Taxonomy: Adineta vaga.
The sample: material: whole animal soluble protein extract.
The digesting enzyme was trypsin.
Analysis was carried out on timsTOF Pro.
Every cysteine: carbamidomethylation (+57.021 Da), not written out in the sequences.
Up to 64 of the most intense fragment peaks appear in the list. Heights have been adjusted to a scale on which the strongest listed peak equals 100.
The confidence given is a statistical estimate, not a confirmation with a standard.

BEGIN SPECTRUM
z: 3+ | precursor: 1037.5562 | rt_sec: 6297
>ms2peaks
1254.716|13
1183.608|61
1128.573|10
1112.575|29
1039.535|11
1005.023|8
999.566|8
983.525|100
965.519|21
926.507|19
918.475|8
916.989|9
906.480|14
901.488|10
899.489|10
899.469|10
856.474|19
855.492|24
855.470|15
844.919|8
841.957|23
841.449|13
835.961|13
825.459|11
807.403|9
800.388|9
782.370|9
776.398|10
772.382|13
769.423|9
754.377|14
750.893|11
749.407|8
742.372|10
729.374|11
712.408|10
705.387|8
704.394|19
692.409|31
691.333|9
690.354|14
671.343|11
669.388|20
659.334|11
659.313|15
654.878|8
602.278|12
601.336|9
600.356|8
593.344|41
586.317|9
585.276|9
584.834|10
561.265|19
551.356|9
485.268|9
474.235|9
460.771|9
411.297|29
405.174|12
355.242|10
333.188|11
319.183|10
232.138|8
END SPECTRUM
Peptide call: VALITGGSDGIGLATAQRFVAEGAYVFITGR (fairly high, 90%)
Molecular formula: C140H224N38O42
Theoretical neutral mass: 3109.6560 Da
Precursor error: -3.0 ppm
Matched intensity: 40%
Neutral mass: 3109.647 Da
Peak annotations: 232.138 (y2) | 333.188 (y3) | 593.344 (y5) | 692.409 (y6) | 841.449 (b18(2+)) | 841.957 (b18(2+) iso1) | 855.470 (y7) | 906.480 (b19-NH3(2+)) | 926.507 (y8) | 965.519 (y9-H2O) | 983.525 (y9) | 1112.575 (y10) | 1183.608 (y11)